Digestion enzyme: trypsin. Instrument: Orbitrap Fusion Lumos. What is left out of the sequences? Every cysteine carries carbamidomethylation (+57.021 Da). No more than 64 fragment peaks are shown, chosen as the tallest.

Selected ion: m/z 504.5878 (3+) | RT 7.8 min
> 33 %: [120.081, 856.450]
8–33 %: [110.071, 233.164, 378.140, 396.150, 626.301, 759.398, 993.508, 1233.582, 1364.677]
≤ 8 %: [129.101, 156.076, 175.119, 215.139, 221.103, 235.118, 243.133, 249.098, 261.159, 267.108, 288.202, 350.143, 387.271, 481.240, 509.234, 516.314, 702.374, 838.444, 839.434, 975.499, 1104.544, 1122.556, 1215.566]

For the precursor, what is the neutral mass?
It is 1510.742 Da, since (m/z − 1.00728) × 3 gives that value.

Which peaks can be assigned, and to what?
* 175.119 = y1
* 288.202 = y2
* 387.271 = y3
* 516.314 = y4
* 702.374 = y6
* 759.398 = y7
* 856.450 = y8
* 993.508 = y9
* 1122.556 = y10
* 626.301 = y11++
* 1364.677 = y12
* 261.159 = b2
* 838.444 = y8-H2O
* 975.499 = y9-H2O
* 1104.544 = y10-H2O
* 1233.582 = y11-H2O
* 233.164 = a2
* 215.139 = int(LE-CO)
* 235.118 = int(HP)
* 243.133 = int(LE)
* 249.098 = int(EH-H2O)
* 267.108 = int(EH)
* 378.140 = int(EEH-H2O)
* 396.150 = int(EEH)
* 509.234 = int(LEEH)
* 110.071 = imm H
* 120.081 = imm F

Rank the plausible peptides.
1. FLEEHPGGEEVLR, 99%

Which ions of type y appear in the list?
y1, y2, y3, y4, y6, y7, y8, y9, y10, y11 and y12.

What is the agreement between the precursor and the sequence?
Theory gives m/z 504.5878; the error is then 0.0 ppm.

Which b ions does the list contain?
b2.